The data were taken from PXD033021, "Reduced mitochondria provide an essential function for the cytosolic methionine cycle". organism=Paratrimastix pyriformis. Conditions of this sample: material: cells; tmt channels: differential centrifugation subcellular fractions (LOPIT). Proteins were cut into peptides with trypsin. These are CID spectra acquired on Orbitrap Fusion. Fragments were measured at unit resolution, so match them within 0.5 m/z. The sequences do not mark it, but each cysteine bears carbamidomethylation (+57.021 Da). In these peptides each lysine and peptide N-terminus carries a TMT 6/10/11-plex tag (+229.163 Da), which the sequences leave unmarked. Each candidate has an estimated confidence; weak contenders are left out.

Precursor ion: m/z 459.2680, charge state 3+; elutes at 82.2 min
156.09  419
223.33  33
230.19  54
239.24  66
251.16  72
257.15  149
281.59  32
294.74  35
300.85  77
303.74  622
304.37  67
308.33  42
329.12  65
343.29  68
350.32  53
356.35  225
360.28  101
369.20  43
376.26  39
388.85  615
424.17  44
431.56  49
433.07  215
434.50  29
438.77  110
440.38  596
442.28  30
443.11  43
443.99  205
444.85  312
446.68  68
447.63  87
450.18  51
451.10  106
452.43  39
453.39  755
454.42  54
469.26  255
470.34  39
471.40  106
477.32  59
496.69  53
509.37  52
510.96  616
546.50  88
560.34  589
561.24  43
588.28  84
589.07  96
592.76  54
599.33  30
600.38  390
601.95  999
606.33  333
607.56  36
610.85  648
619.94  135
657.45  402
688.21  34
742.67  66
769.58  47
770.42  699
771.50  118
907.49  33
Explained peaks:
156.09  y1
257.15  y2
303.74  y5++
343.29  b1
356.35  y3
360.28  y6++
388.85  y7++
469.26  y4
470.34  y4 iso1
471.40  b2
510.96  b7++
560.34  b8++
600.38  b3
601.95  b9-H2O++
606.33  y5
610.85  b9++
657.45  b4
770.42  b5
771.50  b5 iso1
907.49  b6
ID: LQEGLHLVTH
Assignment confidence: 0.99
Lower-ranked matches: nothing close
Modified residues: only the fixed ones; Monoisotopic mass: 1374.7822 Da; Error: -0.0 ppm; Share of listed intensity explained: 63%; Cleavages seen: 9 of 9; Residues the ladder does not order: none